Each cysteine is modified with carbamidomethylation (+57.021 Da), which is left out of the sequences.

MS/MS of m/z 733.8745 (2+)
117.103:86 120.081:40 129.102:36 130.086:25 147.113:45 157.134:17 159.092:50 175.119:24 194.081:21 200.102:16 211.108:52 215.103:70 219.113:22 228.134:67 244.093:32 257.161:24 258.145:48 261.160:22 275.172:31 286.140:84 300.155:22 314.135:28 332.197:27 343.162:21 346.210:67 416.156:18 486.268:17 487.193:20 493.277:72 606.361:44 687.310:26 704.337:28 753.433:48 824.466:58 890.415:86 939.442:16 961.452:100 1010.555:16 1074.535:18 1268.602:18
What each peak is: 147.11 = y1+ +K, 275.17 = y2+ +Q, 346.21 = y3+ +A, 493.28 = y4+ +F, 606.36 = y5+ +L, 753.43 = y6+ +F, 824.47 = y7+ +A, 1010.56 = y8+ +W, 228.13 = b2+ +VQ, 343.16 = b3+ +D, 129.10 = y1-H2O+, 130.09 = y1-NH3+, 257.16 = y2-H2O+, 258.15 = y2-NH3+, 211.11 = b2-NH3+, 200.10 = internal AQ, 219.11 = internal AF, 244.09 = internal QD, 261.16 = internal FL, 332.20 = internal AFL, 416.16 = internal DNW, 487.19 = internal DNWA, 120.08 = imm F, 159.09 = imm W
First choice: VQDNWAFLFAQK
P(correct): 0.99
Modified residues: none | Formula: C70H99N17O18 | Error: -0.6 ppm | Cleavages seen: 10 of 11 | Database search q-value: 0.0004

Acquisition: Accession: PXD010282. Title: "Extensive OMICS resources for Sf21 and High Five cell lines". The study's record names Spodoptera frugiperda and Trichoplusia ni. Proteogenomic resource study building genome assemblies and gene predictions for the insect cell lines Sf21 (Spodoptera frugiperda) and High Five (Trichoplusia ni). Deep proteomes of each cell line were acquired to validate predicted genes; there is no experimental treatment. Experimental condition: strain: Sf21; material: cells; extract: tryptic peptides, high pH reversed-phase prefractionated; method: MaxQuant Andromeda peak list, HCD FTMS. Digestion protease: trypsin. These are deconvoluted peaks, so an ion of higher charge, the precursor included, can appear at its 1+ m/z.